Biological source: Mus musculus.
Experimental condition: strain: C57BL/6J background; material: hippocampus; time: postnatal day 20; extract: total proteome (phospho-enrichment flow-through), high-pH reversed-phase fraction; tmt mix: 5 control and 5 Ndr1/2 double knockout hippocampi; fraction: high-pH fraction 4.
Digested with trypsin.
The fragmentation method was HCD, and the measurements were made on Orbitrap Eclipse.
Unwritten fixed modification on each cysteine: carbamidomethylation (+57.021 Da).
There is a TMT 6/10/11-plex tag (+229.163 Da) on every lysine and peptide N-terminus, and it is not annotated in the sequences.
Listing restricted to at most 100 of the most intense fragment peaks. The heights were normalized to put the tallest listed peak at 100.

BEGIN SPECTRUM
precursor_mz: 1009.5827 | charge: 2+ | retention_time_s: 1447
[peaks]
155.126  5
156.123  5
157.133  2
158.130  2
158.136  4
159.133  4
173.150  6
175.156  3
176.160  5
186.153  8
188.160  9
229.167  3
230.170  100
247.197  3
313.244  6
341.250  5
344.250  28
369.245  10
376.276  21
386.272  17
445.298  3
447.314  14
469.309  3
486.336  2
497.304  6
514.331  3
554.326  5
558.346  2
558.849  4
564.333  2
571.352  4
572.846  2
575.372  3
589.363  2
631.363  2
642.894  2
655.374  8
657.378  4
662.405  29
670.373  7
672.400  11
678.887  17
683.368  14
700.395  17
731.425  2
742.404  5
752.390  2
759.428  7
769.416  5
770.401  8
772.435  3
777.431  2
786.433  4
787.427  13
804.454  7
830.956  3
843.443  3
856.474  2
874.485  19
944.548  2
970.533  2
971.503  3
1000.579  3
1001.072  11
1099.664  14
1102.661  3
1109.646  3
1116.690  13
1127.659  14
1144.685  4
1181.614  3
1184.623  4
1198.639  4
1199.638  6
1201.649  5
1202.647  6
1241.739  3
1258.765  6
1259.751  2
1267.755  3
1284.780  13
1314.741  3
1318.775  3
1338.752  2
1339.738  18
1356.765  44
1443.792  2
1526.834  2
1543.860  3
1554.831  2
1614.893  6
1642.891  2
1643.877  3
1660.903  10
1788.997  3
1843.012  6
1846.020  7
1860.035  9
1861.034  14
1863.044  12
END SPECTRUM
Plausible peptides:
#1 RQGESKPDSQAK	near certain, 99%
Modifications: only the fixed ones
Bonds covered: 11 of 11
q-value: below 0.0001
Measured neutral mass: 2017.151 Da
Labelled peaks: intact tag (230.170) | y1 (376.276) | b1 (386.272) | internal-SK (445.298) | y2 (447.314) | a2 (486.336) | b2-17 (497.304) | b2 (514.331) | b3-17 (554.326) | y3-17 (558.346) | b6-17^2 (564.333) | b3 (571.352) | b6^2 (572.846) | y3 (575.372) | internal-GESK (631.363) | internal-SKPD (657.378) | y4 (662.405) | b8-17^2 (670.373) | a4 (672.400) | b8^2 (678.887) | b4-17 (683.368) | b4 (700.395) | y5-18 (759.428) | b5-18 (769.416) | b5-17 (770.401) | y5 (777.431) | b10^2 (786.433) | b5 (787.427) | y6-18 (856.474) | y6 (874.485) | prec-18^2 (1000.579) | prec-17^2 (1001.072) | a6 (1116.690) | b6-17 (1127.659) | b6 (1144.685) | b7 (1241.739) | y8 (1318.775) | b8-18 (1338.752) | b8-17 (1339.738) | b8 (1356.765) | b9 (1443.792) | b10-17 (1554.831) | y11-18 (1614.893) | b11 (1642.891)